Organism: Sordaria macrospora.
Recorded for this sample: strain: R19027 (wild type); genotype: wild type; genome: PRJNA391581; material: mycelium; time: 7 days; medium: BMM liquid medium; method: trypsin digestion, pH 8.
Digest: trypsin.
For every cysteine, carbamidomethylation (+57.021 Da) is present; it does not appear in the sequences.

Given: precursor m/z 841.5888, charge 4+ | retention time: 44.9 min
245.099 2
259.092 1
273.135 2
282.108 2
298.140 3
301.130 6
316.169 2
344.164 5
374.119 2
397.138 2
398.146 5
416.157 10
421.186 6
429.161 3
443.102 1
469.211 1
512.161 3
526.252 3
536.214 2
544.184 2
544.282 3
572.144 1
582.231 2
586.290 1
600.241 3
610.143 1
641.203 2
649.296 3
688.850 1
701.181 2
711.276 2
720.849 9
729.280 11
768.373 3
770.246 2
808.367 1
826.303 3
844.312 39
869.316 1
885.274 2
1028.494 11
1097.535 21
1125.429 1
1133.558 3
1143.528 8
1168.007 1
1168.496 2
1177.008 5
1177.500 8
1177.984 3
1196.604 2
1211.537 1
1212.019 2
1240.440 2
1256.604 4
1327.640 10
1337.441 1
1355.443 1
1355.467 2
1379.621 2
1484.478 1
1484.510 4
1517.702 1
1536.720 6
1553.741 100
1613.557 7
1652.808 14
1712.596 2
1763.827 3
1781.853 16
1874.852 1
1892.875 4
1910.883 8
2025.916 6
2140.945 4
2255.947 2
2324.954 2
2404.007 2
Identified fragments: y3 +MDR = 421.19, y4 +D = 536.21, y5 +I = 649.30, y8 +HNK = 1028.49, y9 +D = 1143.53, y10 +I = 1256.60, y11 +A = 1327.64, y13 +PE = 1553.74, y14 +V = 1652.81, y15 +E = 1781.85, y16 +E = 1910.88, y17 +D = 2025.92, y18 +D = 2140.95, b2 +HY = 301.13, b3 +D = 416.16, b5 +PS = 600.24, b6 +E = 729.28, b7 +D = 844.31, y13-NH3 = 1536.72, y13-H2O 2+ = 768.37, y15-H2O = 1763.83, y16-H2O = 1892.88, y21-H3PO4 2+ = 1211.54, b3-H2O = 398.15, b5-H2O = 582.23, b6-H2O = 711.28, b7-H2O = 826.30, b11-H3PO4 = 1240.44, b12-H3PO4 = 1355.47, b13-H3PO4 = 1484.51, b14-H3PO4 = 1613.56, a2 = 273.14, EE internal = 259.09, PEA internal = 298.14, DEE internal = 374.12, DPSE internal = 429.16, PEAID internal = 526.25, PS(+79.97)DDD internal = 610.14
Candidates, best first:
- HYDPSEDPS(+79.97)DDDEEVPEAIDHNKIDMDR (95%)
PTMs: phosphorylation on S9 | Elemental formula: C135H200N37O60PS | Calculated mass: 3362.3195 Da | Intensity explained: 74% | Backbone bonds with an ion: 18 of 27 | From protein: Glc8 protein (SMACR_07952, A0A8S8ZSQ0) | Taxon: Sordaria macrospora | Residues the ladder does not order: H1-Y2, P4-S5, P8-D10, P16-E17, H21-K23, M26-R28